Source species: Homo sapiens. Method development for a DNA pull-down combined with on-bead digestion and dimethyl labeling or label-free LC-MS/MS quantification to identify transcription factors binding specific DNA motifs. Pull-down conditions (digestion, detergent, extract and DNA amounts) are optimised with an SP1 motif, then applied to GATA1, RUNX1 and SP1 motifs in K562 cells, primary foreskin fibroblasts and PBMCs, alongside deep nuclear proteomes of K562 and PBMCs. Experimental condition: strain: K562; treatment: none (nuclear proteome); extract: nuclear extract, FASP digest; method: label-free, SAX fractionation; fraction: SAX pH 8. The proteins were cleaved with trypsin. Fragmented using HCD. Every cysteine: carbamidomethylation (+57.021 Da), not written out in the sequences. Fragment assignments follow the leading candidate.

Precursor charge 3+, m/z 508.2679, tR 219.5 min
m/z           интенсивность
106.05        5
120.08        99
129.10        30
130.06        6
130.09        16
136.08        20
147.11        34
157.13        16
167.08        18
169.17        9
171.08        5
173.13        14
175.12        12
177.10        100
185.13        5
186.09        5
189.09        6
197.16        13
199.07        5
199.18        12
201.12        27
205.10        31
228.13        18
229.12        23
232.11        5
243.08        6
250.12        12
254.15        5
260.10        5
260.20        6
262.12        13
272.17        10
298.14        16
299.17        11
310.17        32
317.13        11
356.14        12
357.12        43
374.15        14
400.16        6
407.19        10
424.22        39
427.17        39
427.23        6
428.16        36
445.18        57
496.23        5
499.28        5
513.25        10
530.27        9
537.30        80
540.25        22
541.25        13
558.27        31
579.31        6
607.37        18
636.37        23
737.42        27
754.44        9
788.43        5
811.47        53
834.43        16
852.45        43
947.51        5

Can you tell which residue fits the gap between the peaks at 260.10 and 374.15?
Peak-to-peak difference 114.05; matches asparagine (N), residue mass 114.04.

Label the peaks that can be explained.
147.11 y1+ | 310.17 y2+ | 424.22 y3+ | 537.30 y4+ | 636.37 y5+ | 737.42 y6+ | 852.45 y7+ | 260.10 b2+ | 374.15 b3+ | 445.18 b4+ | 558.27 b5+ | 129.10 y1-H2O+ | 130.09 y1-NH3+ | 407.19 y3-NH3+ | 834.43 y7-H2O+ | 947.51 y8-H2O+ | 243.08 b2-NH3+ | 356.14 b3-H2O+ | 357.12 b3-NH3+ | 427.17 b4-H2O+ | 428.16 b4-NH3+ | 540.25 b5-H2O+ | 541.25 b5-NH3+ | 232.11 a2+ | 530.27 a5+ | 157.13 int. AI-CO | 173.13 int. TV-CO | 185.13 int. AI | 186.09 int. NA | 201.12 int. TV | 228.13 int. IN | 229.12 int. ID | 299.17 int. NAI | 317.13 int. MNA | 136.08 immonium Y

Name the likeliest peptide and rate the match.
QMNAIIDTVINYK 99%